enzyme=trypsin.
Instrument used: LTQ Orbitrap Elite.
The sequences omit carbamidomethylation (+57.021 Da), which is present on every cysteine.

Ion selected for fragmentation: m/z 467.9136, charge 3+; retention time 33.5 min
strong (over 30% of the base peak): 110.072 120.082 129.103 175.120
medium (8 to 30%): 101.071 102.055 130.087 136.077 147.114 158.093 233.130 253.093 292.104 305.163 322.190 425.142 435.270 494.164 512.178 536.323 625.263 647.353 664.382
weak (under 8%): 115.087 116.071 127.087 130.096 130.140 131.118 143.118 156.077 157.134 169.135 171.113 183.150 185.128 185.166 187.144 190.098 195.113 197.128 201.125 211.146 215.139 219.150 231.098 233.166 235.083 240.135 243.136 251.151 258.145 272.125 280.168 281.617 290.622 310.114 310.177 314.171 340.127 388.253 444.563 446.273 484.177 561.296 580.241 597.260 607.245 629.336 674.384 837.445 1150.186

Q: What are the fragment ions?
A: y1 = 175.12, y2 = 322.19, y3 = 435.27, y4 = 536.32, y5 = 664.38, b3 = 310.11, b4 = 425.14, b5 = 512.18, b6 = 625.26, y1-NH3 = 158.09, y2-NH3 = 305.16, y5-NH3 = 647.35, b3-H2O = 292.10, b5-H2O = 494.16, b6-H2O = 607.25, internal TL-CO = 187.14, internal TL-H2O = 197.13, internal SL = 201.13, internal TL = 215.14, internal DH = 253.09, internal HDS = 340.13, imm Q = 101.07, imm H = 110.07, imm F = 120.08

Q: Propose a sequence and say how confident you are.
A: GDHDSLLQTLFR 99%

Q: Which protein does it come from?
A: Annexin A7 (CSKR_102291, A0A419PK59, Clonorchis sinensis), residues 85 to 96 (not unique: other genes encoding it, 1).

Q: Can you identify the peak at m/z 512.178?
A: Peak m/z 512.178 -> b5: the first 5 residues (GDHDS), charge 1+.

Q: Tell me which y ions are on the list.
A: y1, y2, y3, y4 and y5.